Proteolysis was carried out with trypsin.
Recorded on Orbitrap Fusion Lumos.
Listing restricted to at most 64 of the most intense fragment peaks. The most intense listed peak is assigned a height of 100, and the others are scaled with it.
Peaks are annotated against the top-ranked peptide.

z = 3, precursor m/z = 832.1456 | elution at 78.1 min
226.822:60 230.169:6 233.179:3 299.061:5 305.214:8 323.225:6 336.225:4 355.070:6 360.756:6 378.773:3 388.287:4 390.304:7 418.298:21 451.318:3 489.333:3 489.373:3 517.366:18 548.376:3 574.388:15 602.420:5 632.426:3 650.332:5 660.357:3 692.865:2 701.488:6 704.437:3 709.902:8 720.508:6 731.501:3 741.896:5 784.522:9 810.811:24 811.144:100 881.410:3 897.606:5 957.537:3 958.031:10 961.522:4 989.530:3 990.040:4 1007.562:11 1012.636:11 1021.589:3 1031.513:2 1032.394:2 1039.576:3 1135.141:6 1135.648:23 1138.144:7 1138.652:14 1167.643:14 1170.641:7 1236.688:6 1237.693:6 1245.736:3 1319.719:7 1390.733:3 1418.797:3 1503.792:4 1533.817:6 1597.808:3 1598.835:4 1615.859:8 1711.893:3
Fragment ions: 720.508 y3 +LK[TMTpro]R, 360.756 y3^2, 1021.589 y6 +GED, 1236.688 y9 +GSA, 741.896 y11^2 +VM[Oxidation], 1597.808 y12 +D, 989.530 y16^2, 418.298 b1 +[TMTpro]-L, 517.366 b2 +V, 574.388 b3 +G, 784.522 b5 +PL, 897.606 b6 +I, 1012.636 b7 +D, 1319.719 y10-CH4SO, 1418.797 y11-CH4SO, 709.902 y11-CH4SO^2, 1533.817 y12-CH4SO, 957.537 y16-CH4SO^2, 390.304 a1, 489.373 a2, 810.811 p-CH4SO^3, 305.214 whole tag, 990.040 y16^2+i, 1237.693 y9+i
ID: [TMTpro]-LVGPLIDVM[Oxidation]GSAGEDLK[TMTpro]R (0.99)
Monoisotopic mass: 2493.4122 Da | Intensity explained: 34% | Bonds covered: 9 of 17 | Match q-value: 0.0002 | Measured neutral mass: 2493.415 Da | Residues the ladder does not order: P4-L5, V8-M9, G10-A12, G13-D15, L16-R18